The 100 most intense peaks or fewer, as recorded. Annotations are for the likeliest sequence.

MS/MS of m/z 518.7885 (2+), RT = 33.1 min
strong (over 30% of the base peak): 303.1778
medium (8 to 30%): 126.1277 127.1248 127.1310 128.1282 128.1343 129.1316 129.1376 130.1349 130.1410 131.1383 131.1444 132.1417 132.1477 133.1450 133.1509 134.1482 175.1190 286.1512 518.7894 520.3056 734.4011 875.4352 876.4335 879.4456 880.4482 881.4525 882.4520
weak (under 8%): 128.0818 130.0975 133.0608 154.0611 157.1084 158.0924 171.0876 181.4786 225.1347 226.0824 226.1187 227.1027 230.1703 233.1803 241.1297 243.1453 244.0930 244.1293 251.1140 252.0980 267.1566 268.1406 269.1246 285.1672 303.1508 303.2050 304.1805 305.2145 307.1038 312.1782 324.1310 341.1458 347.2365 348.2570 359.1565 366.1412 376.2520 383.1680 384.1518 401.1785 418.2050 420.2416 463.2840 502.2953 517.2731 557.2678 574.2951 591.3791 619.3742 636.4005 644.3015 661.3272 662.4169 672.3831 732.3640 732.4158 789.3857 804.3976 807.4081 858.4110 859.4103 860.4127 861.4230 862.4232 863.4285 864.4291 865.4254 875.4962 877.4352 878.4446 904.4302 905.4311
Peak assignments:
126.1277 reporter
127.1248 reporter
127.1310 reporter
128.1282 reporter
128.1343 reporter
129.1316 reporter
129.1376 reporter
130.1349 reporter
130.1410 reporter
131.1383 reporter
131.1444 reporter
132.1417 reporter
132.1477 reporter
133.1450 reporter
133.1509 reporter
134.1482 reporter
157.1084 y1-H2O
158.0924 y1-NH3
175.1190 y1
226.1187 int(SGV-H2O)
244.0930 int(DQ)
244.1293 int(SGV)
285.1672 y2-H2O
286.1512 y2-NH3
303.1778 y2
304.1805 y2 M+1
305.2145 whole tag
348.2570 a1
359.1565 int(SGVD)
376.2520 b1
401.1785 y3-NH3
418.2050 y3
463.2840 b2
502.2953 b3-H2O
518.7894 p++
557.2678 y5-NH3
574.2951 y5
591.3791 a4
619.3742 b4
644.3015 y6-NH3
661.3272 y6
734.4011 b5
ID: (+304.21)-ASGVDQR (probable)
Calculated monoisotopic mass: 1035.5634 Da | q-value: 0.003 | From protein: Microtubule-associated protein 6 (Map6, Q7TSJ2) | Residues: 227-233 | Species: Mus musculus | Observed mass: 1035.562 Da

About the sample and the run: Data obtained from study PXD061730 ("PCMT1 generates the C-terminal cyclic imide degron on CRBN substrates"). Organisms in this study: Homo sapiens and Mus musculus. Urea lysis, reduction and alkylation, methanol-chloroform precipitation, Lys-C/trypsin digestion, TMTpro 16-plex labelling, high-pH reverse-phase fractionation into 20 pooled fractions, LC-MS/MS on an Orbitrap Eclipse. The sample: run type: fraction series; material: hippocampus; tmt channels: wild type and Crbn knockout mice (4 each); fraction: 10. Digest: trypsin. Data were collected with HCD fragmentation on Orbitrap Eclipse.